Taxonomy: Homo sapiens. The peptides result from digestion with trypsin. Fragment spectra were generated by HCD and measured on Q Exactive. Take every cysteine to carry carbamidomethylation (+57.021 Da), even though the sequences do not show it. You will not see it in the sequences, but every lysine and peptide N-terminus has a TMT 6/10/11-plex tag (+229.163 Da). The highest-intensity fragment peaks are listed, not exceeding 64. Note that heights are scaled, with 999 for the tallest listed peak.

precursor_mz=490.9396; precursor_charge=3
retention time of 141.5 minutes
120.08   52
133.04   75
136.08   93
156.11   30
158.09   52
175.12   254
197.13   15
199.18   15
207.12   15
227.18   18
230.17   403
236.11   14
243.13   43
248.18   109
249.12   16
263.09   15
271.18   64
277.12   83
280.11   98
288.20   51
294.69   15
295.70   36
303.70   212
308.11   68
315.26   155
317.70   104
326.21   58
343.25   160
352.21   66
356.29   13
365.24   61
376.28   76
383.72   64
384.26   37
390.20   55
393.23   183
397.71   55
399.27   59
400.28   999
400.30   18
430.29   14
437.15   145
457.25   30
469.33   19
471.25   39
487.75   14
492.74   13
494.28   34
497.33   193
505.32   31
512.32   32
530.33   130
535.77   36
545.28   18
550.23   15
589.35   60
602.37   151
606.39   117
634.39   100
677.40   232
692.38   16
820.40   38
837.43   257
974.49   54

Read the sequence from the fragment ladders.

Precursor neutral mass is 1469.797 Da (m/z 490.9396, charge state 3+).

The y-ion series, read from the C-terminus, with a start of 19.018 (water plus a proton):
y1 175.12: +156.10 = R
y2 288.20: +113.08 = L/I
y4 530.33: +242.13 = a gap that could be E + L/I
y5 677.40: +147.07 = F
y6 837.43: +160.03 = C(+57.02)
y7 974.49: +137.06 = H
Gap from the last y ion to MH+: 496.31 = an unassigned stretch

The b ions, taken from the N-terminus, build up from a proton (1.007):
b1 343.25: +342.24 = L/I with the terminal +229.16
b2 400.28: +57.03 = G
b3 497.33: +97.05 = P
b4 634.39: +137.06 = H

Partial sequence: LGPHCF{242.13}LR. I and L are not distinguished.

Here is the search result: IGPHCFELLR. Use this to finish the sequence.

The gap of 242.13 is EL, calculated 242.127.
The whole peptide comes to 1469.802 Da, against 1469.797 measured.

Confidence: almost certain, 99%
Explained peaks:
mz,ion
400.28,b2
230.17,whole tag
837.43,y6
175.12,y1
677.40,y5
497.33,b3
343.25,b1
315.26,a1
437.15,internal CFE
530.33,y4
606.39,a4
317.70,b4²⁺
634.39,b4
280.11,internal CF-CO
277.12,internal FE
133.04,imm(C(cam))
308.11,internal CF
271.18,y2-NH3
397.71,b5²⁺
390.20,internal FEL
974.49,y7
120.08,imm(F)
158.09,y1-NH3
288.20,y2
243.13,internal EL
471.25,b6²⁺
820.40,y6-NH3
384.26,y3-NH3
535.77,b7²⁺
512.32,y4-H2O
469.33,a3
227.18,internal LL
249.12,internal FE-CO
550.23,internal CFEL
199.18,internal LL-CO
487.75,y7²⁺